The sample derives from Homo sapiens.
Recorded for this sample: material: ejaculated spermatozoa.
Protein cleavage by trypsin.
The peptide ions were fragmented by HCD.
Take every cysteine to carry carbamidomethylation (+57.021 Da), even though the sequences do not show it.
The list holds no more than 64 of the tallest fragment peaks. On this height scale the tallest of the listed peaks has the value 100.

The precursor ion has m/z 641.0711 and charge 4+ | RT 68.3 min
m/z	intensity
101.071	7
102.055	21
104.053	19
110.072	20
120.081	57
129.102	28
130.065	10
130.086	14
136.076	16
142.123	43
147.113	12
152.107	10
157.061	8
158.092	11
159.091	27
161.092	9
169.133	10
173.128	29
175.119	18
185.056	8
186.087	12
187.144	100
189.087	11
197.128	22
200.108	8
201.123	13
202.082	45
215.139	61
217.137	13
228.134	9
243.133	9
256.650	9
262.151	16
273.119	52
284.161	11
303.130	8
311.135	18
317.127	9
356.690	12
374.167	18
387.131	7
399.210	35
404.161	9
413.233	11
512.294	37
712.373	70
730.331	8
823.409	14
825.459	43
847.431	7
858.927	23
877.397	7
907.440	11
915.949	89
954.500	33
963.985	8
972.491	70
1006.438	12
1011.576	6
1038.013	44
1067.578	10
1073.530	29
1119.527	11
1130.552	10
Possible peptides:
  ITSNAMINACRDFLELAEIHSR (0.99)
Monoisotopic mass: 2560.2526 Da; Explained intensity: 77%; Cleavages seen: 16 of 21; From protein: Oxysterol-binding protein 2 (OSBP2, Q969R2); Position in protein: 362-383; Organism: Homo sapiens; Order not fixed by the main ion series: I1-T2, C10-F13, A17-E18
Interpreted peaks: 102.06 [Imm-E] | 104.05 [Imm-M] | 110.07 [Imm-H] | 120.08 [Imm-F] | 158.09 [y1-NH3] | 161.09 [internal TS-CO] | 175.12 [y1] | 186.09 [internal NA] | 187.14 [a2] | 189.09 [internal TS] | 197.13 [b2-H2O] | 200.11 [y3^2] | 202.08 [internal SN] | 215.14 [b2] | 228.13 [internal IN] | 243.13 [internal LE] | 256.65 [y4^2] | 262.15 [y2] | 273.12 [internal SNA] | 284.16 [b3-H2O] | 303.13 [internal TSN] | 317.13 [internal NAM] | 356.69 [y6^2] | 374.17 [internal TSNA] | 399.21 [y3] | 404.16 [internal SNAM] | 413.23 [y7^2] | 512.29 [y4] | 712.37 [y6] | 823.41 [y13^2] | 825.46 [y7] | 858.93 [y14^2] | 907.44 [y15-NH3^2] | 915.95 [y15^2] | 954.50 [y8] | 963.99 [y16-NH3^2] | 972.49 [y16^2] | 1038.01 [y17^2] | 1067.58 [y9] | 1073.53 [y18^2] | 1130.55 [y19^2]